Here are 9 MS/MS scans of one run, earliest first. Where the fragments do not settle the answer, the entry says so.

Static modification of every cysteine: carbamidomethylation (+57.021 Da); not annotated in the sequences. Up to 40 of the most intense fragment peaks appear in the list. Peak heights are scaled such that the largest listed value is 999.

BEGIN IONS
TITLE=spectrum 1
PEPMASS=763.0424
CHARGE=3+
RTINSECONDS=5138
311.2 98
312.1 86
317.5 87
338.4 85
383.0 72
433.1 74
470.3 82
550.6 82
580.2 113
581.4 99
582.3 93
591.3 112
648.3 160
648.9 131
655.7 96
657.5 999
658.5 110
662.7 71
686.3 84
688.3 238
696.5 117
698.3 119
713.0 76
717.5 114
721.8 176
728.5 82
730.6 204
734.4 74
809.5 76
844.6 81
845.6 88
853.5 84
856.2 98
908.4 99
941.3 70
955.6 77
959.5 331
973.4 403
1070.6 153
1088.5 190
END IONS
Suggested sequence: IKNENTEGSPQEDGVELEGLK isolated at M+1 - probable, 90%
Identified fragments:
- y6, 688.3
- y9, 959.5
- y10, 1088.5
- y12++, 657.5
- y16++, 844.6
- b9, 973.4
- b13++, 721.8
- y12-H2O++, 648.3
- b13-H2O++, 713.0
- b20++ or b10, 1070.6

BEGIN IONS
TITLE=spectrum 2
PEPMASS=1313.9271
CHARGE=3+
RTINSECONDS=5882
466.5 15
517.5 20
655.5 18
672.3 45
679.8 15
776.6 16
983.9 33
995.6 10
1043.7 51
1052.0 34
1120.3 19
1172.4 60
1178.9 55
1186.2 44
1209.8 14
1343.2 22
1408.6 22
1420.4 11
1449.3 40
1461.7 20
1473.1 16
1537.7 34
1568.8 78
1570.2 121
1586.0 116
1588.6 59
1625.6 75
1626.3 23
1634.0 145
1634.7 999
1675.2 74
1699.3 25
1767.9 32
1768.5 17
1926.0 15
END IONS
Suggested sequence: STSEPAVPPEEAEPHTEPEEQ[Deamidated]VPVEAEPQNIEDEAK - favoured, 80%
Identified fragments:
- y9, 1043.7
- y10, 1172.4
- y14, 1568.8
- y17, 1926.0
- y25++, 1408.6
- y27++, 1537.7
- y28++, 1586.0
- y29++, 1634.7
- b7, 672.3
- b10, 995.6
- b27++, 1449.3
- y29-H2O++, 1625.6

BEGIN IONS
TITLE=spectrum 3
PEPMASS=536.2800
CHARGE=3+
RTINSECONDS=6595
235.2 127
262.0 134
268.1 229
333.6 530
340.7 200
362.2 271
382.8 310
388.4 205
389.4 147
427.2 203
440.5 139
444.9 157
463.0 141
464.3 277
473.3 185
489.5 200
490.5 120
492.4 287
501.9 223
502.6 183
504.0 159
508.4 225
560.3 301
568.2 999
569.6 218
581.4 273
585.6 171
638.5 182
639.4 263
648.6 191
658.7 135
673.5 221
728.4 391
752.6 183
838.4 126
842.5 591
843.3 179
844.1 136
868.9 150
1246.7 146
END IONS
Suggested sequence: KNPEVPVNFAEFSK isolated at M+1 - outside chance, 25% or KNPEVPVN[Deamidated]FAEFSK - outside chance, 10% or VKCNTDDTIGDLKK - outside chance, 10%
Identified fragments for the first candidate:
- y5, 581.4
- y6, 728.4
- y7, 842.5
- y10++, 569.6
- b4++, 235.2
- b5, 568.2
- b6++, 333.6
- b7++, 382.8
- y4-H2O, 492.4
- y10-H2O++, 560.3
- y12-H2O++, 673.5
- y7 iso1, 843.3

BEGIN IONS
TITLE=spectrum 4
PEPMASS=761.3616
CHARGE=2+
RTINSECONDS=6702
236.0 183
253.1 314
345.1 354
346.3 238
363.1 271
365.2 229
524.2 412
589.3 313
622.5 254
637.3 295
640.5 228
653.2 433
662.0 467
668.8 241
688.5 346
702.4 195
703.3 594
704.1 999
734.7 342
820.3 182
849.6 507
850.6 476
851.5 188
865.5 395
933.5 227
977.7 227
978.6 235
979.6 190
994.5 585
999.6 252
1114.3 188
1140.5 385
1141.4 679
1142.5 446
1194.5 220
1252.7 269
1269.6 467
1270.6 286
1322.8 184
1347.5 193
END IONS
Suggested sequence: DHQ[Deamidated]YQFLEDAVR - uncertain, 55% or DHQYQ[Deamidated]FLEDAVR - uncertain, 40%
Identified fragments for the first candidate:
- y3, 345.1
- y5, 589.3
- y6, 702.4
- y9, 1140.5
- y10, 1269.6
- y11++, 704.1
- b2, 253.1
- b6, 820.3
- b11, 1347.5
- b2-NH3, 236.0
- b3-NH3, 365.2
- y10 iso1, 1270.6

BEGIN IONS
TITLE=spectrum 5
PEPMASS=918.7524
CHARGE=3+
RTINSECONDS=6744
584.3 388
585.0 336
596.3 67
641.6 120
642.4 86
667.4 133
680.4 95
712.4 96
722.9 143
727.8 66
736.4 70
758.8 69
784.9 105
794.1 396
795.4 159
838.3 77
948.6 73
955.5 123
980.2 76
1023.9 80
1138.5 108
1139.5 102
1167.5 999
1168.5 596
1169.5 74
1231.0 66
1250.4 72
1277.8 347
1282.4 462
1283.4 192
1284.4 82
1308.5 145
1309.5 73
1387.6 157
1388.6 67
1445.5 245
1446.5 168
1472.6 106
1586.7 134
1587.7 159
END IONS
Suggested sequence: AKPEGALQNNDGLYDPDCDESGLFK isolated at M+1 - favoured, 75% or AKPEGALQNN[Deamidated]DGLYDPDCDESGLFK - outside chance, 5% or AKPEGALQN[Deamidated]NDGLYDPDCDESGLFK - outside chance, 5%
Identified fragments for the first candidate:
- y6, 680.4
- y8, 955.5
- y10, 1167.5
- y10++, 584.3
- y11, 1282.4
- y11++, 641.6
- y12, 1445.5
- y23++, 1277.8
- b7, 667.4
- b11, 1138.5
- b13, 1308.5
- b14++, 736.4
- b15, 1586.7
- b15++, 794.1
- b23++, 1231.0
- b15-H2O++, 784.9
- y7 or b8, 795.4
- y10 iso1, 1168.5
- y11 iso1, 1283.4
- b13 iso1, 1309.5
- y12 iso1, 1446.5
- b15 iso1, 1587.7

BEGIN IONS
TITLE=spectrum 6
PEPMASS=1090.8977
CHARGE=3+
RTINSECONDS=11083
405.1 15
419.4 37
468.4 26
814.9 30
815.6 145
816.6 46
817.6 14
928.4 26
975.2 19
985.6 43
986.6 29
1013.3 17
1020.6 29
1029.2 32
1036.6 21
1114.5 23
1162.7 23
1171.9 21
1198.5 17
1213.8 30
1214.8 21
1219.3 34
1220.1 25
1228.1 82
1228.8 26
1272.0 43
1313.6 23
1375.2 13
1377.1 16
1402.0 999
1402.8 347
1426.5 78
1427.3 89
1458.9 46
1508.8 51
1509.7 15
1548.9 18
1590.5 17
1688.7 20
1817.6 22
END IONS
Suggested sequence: GPVTIPYPLFQ[Deamidated]SHVEDLYVEGLPEGIPFR - favoured, 65% or GPVTIPYPLFQSHVEDLYVEGLPEGIPFR isolated at M+1 - outside chance, 15%
Identified fragments for the first candidate:
- y3, 419.4
- y7, 815.6
- y8, 928.4
- y11, 1213.8
- y18++, 1029.2
- y24++, 1402.0
- y25++, 1458.9
- b5, 468.4
- b22++, 1228.1
- y7 iso1, 816.6

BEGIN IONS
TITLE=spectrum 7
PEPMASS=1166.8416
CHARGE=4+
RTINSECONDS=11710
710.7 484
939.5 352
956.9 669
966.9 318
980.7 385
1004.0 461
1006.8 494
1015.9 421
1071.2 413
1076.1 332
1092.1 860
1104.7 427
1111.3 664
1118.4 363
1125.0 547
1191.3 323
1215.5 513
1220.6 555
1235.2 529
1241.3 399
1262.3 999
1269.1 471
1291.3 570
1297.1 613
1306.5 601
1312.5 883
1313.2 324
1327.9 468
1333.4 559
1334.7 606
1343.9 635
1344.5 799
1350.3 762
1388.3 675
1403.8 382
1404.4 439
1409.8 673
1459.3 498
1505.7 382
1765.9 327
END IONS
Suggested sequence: LAHHLVALYYQSEEQAEEELLDMAVLKDYIAYAHSTIMPR isolated at M+3 - outside chance, 35%
Identified fragments:
- y29+++, 1118.4
- y31+++, 1215.5

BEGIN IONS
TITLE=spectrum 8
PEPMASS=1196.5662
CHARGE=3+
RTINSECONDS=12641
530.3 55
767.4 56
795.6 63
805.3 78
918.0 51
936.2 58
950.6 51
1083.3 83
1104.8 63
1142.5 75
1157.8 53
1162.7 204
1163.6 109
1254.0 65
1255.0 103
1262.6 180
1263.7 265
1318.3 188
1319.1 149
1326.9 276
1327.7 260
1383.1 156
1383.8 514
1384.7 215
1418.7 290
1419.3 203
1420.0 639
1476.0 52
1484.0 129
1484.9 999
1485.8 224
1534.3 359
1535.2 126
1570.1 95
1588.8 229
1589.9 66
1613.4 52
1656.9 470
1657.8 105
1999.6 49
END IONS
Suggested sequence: FQSSAVMALQ[Deamidated]EACEAYLVGLFEDTNLCAIHAK - favoured, 70%
Identified fragments:
- y10, 1142.5
- y12, 1418.7
- y14, 1588.8
- y20++, 1162.7
- y22++, 1262.6
- y23++, 1326.9
- y24++, 1383.8
- y25++, 1419.3
- y26++, 1484.9
- y27++, 1534.3
- y28++, 1570.1
- y29++, 1613.4
- y30++, 1656.9
- y30+++, 1104.8
- y23-H2O++, 1318.3
- b8-NH3, 805.3
- y14 iso1, 1589.9

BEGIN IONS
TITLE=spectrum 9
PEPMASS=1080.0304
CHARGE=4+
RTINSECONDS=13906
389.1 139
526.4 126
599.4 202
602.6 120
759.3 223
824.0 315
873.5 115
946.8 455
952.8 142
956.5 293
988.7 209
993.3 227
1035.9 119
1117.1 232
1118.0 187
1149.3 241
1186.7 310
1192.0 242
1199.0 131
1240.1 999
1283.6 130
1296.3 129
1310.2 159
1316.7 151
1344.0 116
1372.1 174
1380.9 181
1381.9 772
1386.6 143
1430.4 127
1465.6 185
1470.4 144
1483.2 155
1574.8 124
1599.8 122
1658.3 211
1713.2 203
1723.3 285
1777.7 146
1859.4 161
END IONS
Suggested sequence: FLGPEIFFHPEFANPDFTQPISEVVDEVIQNCPIDVR isolated at M+1 - uncertain, 50% or FLGPEIFFHPEFANPDFTQPISEVVDEVIQ[Deamidated]NCPIDVR - outside chance, 30%
Identified fragments for the first candidate:
- y3, 389.1
- y5, 599.4
- y6, 759.3
- y7, 873.5
- y17++, 993.3
- b14++, 824.0
- b24++, 1380.9
- b25++, 1430.4
- b29++, 1658.3
- b32++, 1859.4
- b5-H2O, 526.4
- b30-H2O++, 1713.2
- b24-NH3++ or b24-H2O++, 1372.1

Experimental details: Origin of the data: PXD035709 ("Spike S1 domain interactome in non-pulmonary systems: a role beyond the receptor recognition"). The sample was prepared from Homo sapiens. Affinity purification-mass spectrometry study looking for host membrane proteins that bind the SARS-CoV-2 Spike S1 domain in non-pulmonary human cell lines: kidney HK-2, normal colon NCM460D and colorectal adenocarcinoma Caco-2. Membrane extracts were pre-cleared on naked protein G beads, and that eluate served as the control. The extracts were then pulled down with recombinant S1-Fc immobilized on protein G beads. For digestion, trypsin was used. Instrument and fragmentation method: LTQ, CID. Fragment m/z values are accurate only to about 0.5.